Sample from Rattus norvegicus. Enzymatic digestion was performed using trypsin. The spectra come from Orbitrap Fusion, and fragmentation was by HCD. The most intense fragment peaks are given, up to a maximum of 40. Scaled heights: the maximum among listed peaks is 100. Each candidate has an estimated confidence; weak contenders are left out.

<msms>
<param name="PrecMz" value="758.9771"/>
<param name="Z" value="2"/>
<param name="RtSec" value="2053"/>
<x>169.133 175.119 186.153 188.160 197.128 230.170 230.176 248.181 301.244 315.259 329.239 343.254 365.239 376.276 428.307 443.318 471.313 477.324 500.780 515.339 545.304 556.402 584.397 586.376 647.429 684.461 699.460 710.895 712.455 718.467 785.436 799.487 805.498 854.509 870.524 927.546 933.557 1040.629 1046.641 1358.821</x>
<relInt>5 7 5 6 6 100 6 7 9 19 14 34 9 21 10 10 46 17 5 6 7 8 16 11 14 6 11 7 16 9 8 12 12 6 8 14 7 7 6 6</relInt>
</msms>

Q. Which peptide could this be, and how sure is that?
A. {"(tmt)-LQLQSAGITK(tmt)": 0.99}

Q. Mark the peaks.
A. y1 (376.276), y2 (477.324), y4 (647.429), y5 (718.467), y6 (805.498), y7 (933.557), y8 (1046.641), b1 (343.254), b2 (471.313), b3 (584.397), b4 (712.455), b5 (799.487), b6 (870.524), b7 (927.546), b8 (1040.629), a1 (315.259), a2 (443.318), a3 (556.402), a4 (684.461), cleaved tag (230.170)

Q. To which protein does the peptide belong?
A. B box and SPRY domain-containing protein (Bspry, Q6P6S3), residues 123 to 132 (other genes whose proteins hold it: 1).

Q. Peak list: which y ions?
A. y1, y2, y4, y5, y6, y7 and y8.